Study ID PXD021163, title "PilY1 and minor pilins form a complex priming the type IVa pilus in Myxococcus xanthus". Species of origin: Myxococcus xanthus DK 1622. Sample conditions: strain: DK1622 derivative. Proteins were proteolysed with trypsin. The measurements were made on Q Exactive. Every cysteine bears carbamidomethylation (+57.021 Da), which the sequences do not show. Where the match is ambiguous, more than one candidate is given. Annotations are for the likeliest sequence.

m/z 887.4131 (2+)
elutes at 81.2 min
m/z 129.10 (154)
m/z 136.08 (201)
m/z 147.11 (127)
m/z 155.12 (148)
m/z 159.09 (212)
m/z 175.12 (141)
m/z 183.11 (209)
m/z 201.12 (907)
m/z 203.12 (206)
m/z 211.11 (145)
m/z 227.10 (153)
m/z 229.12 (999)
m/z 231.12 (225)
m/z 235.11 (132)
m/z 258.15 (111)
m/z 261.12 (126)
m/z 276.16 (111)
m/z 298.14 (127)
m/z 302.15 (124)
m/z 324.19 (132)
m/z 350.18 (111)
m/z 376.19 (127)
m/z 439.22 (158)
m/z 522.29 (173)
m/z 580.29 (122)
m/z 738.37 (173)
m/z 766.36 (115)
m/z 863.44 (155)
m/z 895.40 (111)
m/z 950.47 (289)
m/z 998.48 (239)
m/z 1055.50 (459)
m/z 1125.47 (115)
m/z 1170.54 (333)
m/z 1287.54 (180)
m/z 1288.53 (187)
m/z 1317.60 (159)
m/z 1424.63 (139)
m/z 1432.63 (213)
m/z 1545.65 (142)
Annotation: y1-18 129.10 | Imm-Y 136.08 | y1 147.11 | a2 201.12 | b2-18 211.11 | b2 229.12 | y2-18 258.15 | internal PY 261.12 | y2 276.16 | b3-18 324.19 | b4-18 439.22 | y4 522.29 | y6 738.37 | y8 998.48 | y9 1055.50 | y10 1170.54 | y11 1317.60 | y12 1432.63
Candidates:
- EVLDFN(deam)GPYSEFVEK (confident)
Calculated monoisotopic mass: 1772.8145 Da
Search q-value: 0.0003
Protein: Probable ATP-binding protein YbiT (MXAN_4586, Q1D3L9)
Neutral mass: 1772.812 Da